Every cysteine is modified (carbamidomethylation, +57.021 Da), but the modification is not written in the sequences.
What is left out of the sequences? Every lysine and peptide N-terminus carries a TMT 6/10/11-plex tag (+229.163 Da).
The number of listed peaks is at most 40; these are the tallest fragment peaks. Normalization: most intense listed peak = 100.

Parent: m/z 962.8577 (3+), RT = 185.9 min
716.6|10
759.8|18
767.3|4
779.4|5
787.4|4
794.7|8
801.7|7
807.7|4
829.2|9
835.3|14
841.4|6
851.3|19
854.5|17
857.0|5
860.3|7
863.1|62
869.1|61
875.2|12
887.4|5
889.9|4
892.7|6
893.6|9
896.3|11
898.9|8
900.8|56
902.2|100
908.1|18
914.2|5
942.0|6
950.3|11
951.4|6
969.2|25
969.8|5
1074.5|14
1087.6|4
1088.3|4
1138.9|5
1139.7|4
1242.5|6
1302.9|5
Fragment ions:
950.3	y9
1087.6	y10 +H
829.2	y15²⁺
1074.5	b8
794.7	b12²⁺
851.3	b13²⁺ +L
900.8	b14²⁺ +V
969.2	b15²⁺ +H
716.6	b17³⁺ +PI
759.8	b18³⁺ +E
875.2	b22³⁺
908.1	b23³⁺ +V
835.3	y8-H2O or b21-H2O³⁺
951.4	y9 13C
What it could be:
1. LNSVQSSERPLFLVHPIEGSTTVF (moderate)
Observed mass: 2885.551 Da

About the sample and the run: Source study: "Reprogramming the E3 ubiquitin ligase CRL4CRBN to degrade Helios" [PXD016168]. Species sampled: Homo sapiens. Sample conditions: run type: fraction series; strain: Jurkat; material: cells; health: T-cell acute lymphoblastic leukemia cell line; time: 4 hours; tmt channels: vehicle (DMSO) x3, ALV1 1 µM, ALV2 1 µM; fraction: 4. The protein sample was treated with trypsin for digestion. Instrument: Orbitrap Fusion Lumos, CID. Expect fragment mass errors of up to 0.5 m/z.